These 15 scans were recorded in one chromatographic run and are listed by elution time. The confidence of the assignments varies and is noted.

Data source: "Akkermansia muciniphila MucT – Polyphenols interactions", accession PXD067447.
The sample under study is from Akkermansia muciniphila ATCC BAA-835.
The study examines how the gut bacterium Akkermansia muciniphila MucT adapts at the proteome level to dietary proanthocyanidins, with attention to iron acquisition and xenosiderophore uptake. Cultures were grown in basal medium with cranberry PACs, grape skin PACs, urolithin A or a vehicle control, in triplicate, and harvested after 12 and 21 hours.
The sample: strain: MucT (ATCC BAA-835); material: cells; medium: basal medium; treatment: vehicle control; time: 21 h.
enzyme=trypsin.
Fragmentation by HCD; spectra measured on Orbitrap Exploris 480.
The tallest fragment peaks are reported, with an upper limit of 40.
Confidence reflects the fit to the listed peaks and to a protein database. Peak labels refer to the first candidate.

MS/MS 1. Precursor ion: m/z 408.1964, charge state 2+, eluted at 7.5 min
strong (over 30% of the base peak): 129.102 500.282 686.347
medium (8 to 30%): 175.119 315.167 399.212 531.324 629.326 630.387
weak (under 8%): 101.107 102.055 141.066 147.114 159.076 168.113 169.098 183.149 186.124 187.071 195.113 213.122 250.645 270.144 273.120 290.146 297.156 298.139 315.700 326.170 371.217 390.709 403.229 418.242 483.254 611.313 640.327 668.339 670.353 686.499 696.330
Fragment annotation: no assignments
Candidates: no reliable match
Seems to contain ions of: KGEPIDR, charge 2, m/z 407.73; its peaks: 175.119 y1 | 186.124 b2 | 290.146 y2 | 315.167 b3 | 403.229 y3 | 500.282 y4 | 629.326 y5 | 640.327 b6 | 686.347 y6

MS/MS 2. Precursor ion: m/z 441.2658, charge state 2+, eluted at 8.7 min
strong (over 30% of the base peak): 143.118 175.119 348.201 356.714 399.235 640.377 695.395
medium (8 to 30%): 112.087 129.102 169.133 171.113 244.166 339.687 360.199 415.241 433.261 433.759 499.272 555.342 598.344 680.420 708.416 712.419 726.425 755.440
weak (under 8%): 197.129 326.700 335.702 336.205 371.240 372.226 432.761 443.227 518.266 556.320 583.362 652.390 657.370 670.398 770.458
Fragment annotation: no assignments
Candidates: unknown

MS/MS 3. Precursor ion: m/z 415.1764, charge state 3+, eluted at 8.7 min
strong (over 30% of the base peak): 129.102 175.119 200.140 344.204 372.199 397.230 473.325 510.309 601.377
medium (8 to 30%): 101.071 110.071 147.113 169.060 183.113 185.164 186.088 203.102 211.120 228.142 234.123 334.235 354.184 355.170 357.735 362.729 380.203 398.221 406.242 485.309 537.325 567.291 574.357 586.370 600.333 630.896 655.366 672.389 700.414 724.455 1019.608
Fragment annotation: no assignments
Candidates: unassigned

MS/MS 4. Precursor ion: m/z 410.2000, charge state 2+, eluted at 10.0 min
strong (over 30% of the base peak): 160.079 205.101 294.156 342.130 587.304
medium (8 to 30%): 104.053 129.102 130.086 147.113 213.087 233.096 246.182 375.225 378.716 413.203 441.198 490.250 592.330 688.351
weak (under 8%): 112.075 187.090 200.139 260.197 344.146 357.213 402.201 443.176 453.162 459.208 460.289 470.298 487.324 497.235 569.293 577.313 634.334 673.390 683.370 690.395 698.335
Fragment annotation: 147.113 y1 | 246.182 y2 | 375.225 y3 | 490.250 y4 | 587.304 y5 | 294.156 y5²⁺ | 688.351 y6 | 233.096 b2 | 129.102 y1-H2O | 130.086 y1-NH3 | 357.213 y3-H2O | 569.293 y5-H2O | 205.101 a2 | 213.087 int. PD | 342.130 int. PDE | 344.146 int. DEV | 441.198 int. PDEV | 443.176 int. TPDE | 104.053 imm M
Candidates:
- MTPDEVK | 0.98
Mods: none
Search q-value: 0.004
From protein: Uncharacterized protein (Amuc_1426, B2UKX5)
Residues: 69-75
Species: Akkermansia muciniphila
Order not fixed by the main ion series: none

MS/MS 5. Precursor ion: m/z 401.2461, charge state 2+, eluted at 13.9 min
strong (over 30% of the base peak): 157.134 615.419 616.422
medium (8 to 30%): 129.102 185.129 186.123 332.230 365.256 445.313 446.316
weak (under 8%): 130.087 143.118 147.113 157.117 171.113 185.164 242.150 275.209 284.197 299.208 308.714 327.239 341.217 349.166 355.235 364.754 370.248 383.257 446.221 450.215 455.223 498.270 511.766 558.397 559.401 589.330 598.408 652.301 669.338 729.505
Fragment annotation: no assignments
Candidates: unidentified
Seems to contain ions of: ALGLIGKK, charge 2, m/z 400.27; its peaks: 147.113 y1 | 185.129 b2 | 242.150 b3 | 275.209 y2 | 332.230 y3 | 355.235 b4 | 445.313 y4 | 558.397 y5 | 615.419 y6

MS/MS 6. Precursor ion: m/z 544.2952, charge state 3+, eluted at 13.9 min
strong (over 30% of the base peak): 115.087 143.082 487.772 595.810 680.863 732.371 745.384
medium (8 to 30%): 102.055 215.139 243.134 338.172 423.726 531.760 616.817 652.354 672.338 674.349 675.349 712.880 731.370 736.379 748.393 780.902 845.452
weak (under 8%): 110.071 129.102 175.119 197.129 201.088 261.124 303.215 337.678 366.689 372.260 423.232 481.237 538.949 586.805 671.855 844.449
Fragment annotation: 175.119 y1 | 674.349 y5 | 337.678 y5²⁺ | 531.760 y9²⁺ | 595.810 y10²⁺ | 680.863 y12²⁺ | 143.082 b2 | 586.805 y10-H2O²⁺ | 671.855 y12-H2O²⁺ | 736.379 y13-NH3²⁺ | 423.232 b5-H2O | 115.087 a2 | 102.055 imm E
Candidates:
- AAQLGKSVVCVERDR | 0.60

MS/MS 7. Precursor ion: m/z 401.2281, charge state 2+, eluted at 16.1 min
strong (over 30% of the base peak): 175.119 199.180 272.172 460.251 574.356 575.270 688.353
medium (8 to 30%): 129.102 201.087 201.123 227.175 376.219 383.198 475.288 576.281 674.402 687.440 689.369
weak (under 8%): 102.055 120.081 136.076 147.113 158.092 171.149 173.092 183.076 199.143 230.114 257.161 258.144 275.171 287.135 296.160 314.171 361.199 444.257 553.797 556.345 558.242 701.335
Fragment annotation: 175.119 y1 | 460.251 y4 | 227.175 b2 | 158.092 y1-NH3 | 287.135 y2-NH3 | 199.180 a2 | 102.055 imm E
Candidates:
- LLDGVER | 0.80
Further peaks fit a co-eluting peptide: LLVVTQK, charge 2, m/z 400.77; its peaks: 147.113 y1 | 275.171 y2 | 376.219 y3 | 475.288 y4 | 574.356 y5 | 687.440 y6

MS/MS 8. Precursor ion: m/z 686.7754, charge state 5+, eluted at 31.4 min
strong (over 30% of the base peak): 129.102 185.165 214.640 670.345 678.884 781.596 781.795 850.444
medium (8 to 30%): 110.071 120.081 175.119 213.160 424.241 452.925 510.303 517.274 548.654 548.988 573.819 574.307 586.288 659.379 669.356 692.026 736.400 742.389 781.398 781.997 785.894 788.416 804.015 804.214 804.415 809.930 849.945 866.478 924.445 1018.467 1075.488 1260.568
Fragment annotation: no assignments
Candidates: not identified

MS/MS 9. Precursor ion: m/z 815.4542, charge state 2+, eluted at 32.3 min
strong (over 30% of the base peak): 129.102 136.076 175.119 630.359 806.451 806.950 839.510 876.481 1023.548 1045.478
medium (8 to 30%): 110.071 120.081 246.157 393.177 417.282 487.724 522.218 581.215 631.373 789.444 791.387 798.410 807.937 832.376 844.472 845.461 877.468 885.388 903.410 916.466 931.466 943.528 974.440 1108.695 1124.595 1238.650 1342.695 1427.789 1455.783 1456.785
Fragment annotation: no assignments
Candidates: unidentified

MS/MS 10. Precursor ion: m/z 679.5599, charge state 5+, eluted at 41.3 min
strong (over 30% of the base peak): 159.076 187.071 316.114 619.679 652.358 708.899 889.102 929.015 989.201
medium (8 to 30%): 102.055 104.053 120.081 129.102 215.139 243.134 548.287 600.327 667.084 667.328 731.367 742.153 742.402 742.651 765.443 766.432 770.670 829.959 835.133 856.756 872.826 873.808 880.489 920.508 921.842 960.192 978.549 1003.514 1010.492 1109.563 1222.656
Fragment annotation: no assignments
Candidates: no confident match

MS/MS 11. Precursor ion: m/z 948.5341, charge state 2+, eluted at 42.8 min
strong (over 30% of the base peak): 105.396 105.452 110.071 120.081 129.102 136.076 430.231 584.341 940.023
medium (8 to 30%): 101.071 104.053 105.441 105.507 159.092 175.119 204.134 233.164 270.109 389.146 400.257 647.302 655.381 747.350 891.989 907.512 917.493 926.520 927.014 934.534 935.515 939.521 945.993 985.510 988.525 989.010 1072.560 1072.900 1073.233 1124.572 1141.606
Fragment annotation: no assignments
Candidates: no confident match

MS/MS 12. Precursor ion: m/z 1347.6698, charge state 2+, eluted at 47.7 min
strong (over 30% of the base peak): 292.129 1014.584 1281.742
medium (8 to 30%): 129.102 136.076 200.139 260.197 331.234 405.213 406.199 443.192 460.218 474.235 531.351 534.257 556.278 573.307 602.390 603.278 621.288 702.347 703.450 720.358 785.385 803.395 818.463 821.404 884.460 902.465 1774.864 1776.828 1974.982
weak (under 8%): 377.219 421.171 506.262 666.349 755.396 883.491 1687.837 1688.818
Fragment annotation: no assignments
Candidates: no confident match

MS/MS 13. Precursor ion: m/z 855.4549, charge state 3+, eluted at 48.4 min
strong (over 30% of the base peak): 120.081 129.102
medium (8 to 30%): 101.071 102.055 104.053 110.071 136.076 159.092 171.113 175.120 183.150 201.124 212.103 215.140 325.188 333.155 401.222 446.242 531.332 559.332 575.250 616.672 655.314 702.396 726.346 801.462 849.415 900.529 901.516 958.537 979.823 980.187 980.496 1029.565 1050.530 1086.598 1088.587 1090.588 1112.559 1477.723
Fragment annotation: no assignments
Candidates: no peptide assigned

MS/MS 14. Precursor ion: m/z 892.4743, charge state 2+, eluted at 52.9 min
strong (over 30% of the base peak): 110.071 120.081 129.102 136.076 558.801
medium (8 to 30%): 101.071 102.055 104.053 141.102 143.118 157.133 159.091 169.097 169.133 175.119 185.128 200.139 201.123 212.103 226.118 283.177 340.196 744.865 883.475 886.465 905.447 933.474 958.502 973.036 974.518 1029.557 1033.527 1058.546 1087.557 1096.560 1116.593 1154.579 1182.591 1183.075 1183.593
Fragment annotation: no assignments
Candidates: not identified

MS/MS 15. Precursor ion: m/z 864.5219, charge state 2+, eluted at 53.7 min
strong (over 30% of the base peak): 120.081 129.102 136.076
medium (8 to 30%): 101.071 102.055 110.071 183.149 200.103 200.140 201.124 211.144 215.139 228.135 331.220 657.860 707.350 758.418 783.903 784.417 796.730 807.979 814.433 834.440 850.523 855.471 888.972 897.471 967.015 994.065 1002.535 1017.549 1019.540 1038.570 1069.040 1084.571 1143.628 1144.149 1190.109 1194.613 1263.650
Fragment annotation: no assignments
Candidates: none found